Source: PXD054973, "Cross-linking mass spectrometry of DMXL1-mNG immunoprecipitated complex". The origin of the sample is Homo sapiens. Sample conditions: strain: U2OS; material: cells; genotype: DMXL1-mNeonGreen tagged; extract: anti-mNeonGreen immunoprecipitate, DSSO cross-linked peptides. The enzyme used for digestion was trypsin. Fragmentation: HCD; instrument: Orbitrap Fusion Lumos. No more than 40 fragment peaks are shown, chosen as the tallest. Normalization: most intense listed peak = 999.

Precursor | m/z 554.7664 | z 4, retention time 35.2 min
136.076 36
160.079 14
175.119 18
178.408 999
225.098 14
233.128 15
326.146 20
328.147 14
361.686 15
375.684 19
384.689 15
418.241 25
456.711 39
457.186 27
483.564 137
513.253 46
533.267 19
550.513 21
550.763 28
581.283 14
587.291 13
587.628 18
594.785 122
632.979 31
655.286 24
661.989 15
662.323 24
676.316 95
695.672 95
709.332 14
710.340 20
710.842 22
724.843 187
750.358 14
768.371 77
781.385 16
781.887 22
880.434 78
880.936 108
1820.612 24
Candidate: MTSHPTLPYYLTGAQDGSVR and a sodium ion in place of a proton (+21.982 Da), position not fixed by the fragments
Estimated probability: 90%
Other possibilities: nothing close
Annotation: 175.119 (y1), 418.241 (y4), 456.711 (y9^2+), 513.253 (y10^2+), 594.785 (y11^2+), 676.316 (y12^2+), 724.843 (y13^2+), 781.385 (y14^2+), 880.434 (y16^2+), 632.979 (y17^3+), 661.989 (y18^3+), 695.672 (y19^3+), 457.186 (b4), 655.286 (b6), 328.147 (b6^2+), 768.371 (b7), 384.689 (b7^2+), 750.358 (b7-H2O), 375.684 (b7-H2O^2+), 550.513 (p-NH3^4+), 326.146 (internal-TSH), 136.076 (immonium Y), 550.763 (p-NH3^4+ M+1), 662.323 (y18^3+ M+1), 781.887 (y14^2+ M+1), 880.936 (y16^2+ M+1)